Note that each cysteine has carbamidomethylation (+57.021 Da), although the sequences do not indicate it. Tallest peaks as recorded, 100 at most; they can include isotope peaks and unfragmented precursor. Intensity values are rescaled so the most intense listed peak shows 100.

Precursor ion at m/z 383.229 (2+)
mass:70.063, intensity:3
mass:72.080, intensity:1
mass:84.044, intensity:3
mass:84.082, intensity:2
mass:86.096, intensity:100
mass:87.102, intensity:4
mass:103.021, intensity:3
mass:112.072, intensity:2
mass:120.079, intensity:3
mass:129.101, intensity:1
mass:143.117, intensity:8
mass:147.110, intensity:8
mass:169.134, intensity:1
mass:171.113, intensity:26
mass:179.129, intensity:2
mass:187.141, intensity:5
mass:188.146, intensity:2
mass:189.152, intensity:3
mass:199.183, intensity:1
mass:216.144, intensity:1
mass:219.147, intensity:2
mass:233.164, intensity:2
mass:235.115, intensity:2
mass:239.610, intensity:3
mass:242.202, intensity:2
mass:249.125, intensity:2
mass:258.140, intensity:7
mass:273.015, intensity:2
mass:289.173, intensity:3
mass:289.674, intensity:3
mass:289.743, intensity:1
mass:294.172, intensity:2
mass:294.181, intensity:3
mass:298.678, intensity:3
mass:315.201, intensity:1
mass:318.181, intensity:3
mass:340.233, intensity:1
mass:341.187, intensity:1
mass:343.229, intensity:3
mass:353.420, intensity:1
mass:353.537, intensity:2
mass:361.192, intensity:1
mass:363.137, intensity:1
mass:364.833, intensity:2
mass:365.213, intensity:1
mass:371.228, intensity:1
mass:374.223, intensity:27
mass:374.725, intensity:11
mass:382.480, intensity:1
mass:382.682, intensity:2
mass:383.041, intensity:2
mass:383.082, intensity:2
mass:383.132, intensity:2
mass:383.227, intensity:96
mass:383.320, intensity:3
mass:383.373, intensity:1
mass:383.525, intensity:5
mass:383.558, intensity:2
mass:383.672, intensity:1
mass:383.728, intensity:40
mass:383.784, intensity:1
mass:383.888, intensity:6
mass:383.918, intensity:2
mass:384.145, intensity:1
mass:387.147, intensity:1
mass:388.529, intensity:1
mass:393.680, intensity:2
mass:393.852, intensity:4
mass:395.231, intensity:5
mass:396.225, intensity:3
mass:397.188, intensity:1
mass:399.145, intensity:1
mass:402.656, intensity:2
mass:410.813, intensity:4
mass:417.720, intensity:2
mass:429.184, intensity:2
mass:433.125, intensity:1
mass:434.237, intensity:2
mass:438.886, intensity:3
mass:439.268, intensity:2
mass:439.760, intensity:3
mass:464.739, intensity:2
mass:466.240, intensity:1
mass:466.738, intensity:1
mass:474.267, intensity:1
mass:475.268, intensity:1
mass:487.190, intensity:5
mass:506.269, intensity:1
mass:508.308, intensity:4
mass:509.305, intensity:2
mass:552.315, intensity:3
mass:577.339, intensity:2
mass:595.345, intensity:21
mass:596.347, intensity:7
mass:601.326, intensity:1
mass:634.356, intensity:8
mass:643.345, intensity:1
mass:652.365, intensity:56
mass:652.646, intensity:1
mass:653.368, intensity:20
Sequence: LGSLTFK [almost certain]
Mods: none; Elemental formula: C36H60N8O10; Bond coverage: 6 of 6; Neutral mass: 764.443 Da
Peak labels:
- imm K-NH3, 84.082
- imm L/I, 86.096
- imm F, 120.079
- y1-H2O, 129.101
- a2, 143.117
- y1, 147.110
- b2, 171.113
- internal-TF, 249.125
- y5-H2O^2, 289.173
- y2, 294.181
- b4, 371.228
- parent-H2O^2, 374.223
- parent-H2O^2 13C, 374.725
- parent^2, 383.227
- y3, 395.231
- y4, 508.308
- y5-H2O, 577.339
- y5, 595.345
- y5 13C, 596.347
- b6-H2O, 601.326
- y6-H2O, 634.356
- y6, 652.365
- y6 13C, 653.368

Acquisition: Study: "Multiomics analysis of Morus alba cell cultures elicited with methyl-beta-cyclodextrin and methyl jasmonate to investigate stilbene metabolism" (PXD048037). Sample origin: Morus alba. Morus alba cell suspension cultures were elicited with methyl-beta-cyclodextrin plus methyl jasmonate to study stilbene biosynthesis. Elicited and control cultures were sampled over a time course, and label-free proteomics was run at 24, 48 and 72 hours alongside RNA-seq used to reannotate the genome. Sample details: material: suspension culture cells; extract: total protein, phenol extraction, tryptic digest; time: 48 h. Proteolytic enzyme: trypsin. Instrument: 6550 iFunnel Q-TOF LC/MS (fragmentation by CID).